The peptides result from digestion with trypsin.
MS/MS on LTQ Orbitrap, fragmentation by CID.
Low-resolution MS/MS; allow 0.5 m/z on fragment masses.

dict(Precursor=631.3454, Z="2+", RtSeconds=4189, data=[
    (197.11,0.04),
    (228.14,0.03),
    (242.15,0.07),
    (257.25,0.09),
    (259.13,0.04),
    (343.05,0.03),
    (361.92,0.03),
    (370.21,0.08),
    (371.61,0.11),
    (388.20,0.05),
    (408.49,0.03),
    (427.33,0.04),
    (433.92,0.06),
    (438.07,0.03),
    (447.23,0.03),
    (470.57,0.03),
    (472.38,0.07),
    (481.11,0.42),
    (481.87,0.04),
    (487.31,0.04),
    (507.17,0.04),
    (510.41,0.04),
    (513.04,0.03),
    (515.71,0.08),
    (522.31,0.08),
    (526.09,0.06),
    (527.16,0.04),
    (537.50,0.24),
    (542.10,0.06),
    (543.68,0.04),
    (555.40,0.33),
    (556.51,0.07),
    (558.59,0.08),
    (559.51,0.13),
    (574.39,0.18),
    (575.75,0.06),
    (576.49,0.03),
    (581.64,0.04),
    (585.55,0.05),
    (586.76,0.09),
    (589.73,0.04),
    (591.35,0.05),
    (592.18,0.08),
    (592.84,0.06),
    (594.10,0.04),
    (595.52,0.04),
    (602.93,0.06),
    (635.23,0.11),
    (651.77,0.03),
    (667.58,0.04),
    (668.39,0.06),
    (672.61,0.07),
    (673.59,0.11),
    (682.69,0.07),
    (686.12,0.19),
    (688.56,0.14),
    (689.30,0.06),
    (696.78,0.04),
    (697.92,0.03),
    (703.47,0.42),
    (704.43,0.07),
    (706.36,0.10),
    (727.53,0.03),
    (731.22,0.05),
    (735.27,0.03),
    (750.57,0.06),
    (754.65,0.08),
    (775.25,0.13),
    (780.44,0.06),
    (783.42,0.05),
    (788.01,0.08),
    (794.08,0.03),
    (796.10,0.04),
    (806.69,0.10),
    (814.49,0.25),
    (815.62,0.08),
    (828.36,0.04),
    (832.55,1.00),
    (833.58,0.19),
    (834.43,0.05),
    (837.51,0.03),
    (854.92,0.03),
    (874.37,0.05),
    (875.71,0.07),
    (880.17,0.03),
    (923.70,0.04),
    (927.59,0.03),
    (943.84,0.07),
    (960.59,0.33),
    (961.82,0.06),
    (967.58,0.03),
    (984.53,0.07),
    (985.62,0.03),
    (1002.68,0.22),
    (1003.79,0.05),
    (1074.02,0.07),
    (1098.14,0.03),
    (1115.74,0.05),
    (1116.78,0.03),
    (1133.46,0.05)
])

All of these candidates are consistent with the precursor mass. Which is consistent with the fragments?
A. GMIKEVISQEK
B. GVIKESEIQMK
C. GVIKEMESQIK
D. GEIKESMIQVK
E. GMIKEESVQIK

Option E: GMIKEESVQIK.

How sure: high, 99%
Peaks accounted for: 832.55 y7, 703.47 y6, 481.11 y8^2, 960.59 y8, 814.49 y7-H2O, 537.50 y9^2, 1002.68 b9, 833.58 y7+i, 574.39 y5, 688.56 b6, 775.25 b7, 559.51 b5, 558.59 b10^2, 815.62 y7-H2O+i, 370.21 y3-H2O, 704.43 y6+i, 984.53 b9-H2O, 1003.79 b9+i, 1115.74 b10, 874.37 b8, 487.31 y4, 1116.78 b10+i